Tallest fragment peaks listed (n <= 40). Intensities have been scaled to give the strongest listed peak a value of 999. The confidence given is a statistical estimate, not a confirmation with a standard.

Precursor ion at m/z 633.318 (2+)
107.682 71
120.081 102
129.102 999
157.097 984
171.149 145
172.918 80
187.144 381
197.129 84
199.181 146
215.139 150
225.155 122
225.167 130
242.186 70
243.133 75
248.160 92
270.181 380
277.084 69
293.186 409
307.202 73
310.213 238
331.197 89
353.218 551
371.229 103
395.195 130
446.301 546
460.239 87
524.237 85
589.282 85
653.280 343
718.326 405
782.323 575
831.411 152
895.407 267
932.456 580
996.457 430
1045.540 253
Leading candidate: (+43.01)-LITLEEEM(+15.99)TK (fairly high, 85%)
Modified residues: carbamylation on the N-terminus and oxidation on M8
Chemical formula: C53H92N12O21S
Matched intensity: 78%
Measured neutral mass: 1264.621 Da
Order taken from the database: T9-K10
Peak annotations: {"129.102": "a1", "157.097": "b1", "187.144": "internal-IT-CO", "197.129": "internal-IT-H2O", "215.139": "internal-IT", "242.186": "a2", "243.133": "internal-LE", "248.160": "y2", "270.181": "b2", "277.084": "internal-EM(+15.99)", "331.197": "y3-CH4SO", "353.218": "b3-H2O", "371.229": "b3", "395.195": "y3", "460.239": "y4-CH4SO", "524.237": "y4", "589.282": "y5-CH4SO", "653.280": "y5", "718.326": "y6-CH4SO", "782.323": "y6", "831.411": "y7-CH4SO", "895.407": "y7", "932.456": "y8-CH4SO", "996.457": "y8", "1045.540": "y9-CH4SO"}

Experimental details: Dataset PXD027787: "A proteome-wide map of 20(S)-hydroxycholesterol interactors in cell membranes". This sample is of Mus musculus origin. The digesting enzyme was trypsin. Fragmentation type: HCD.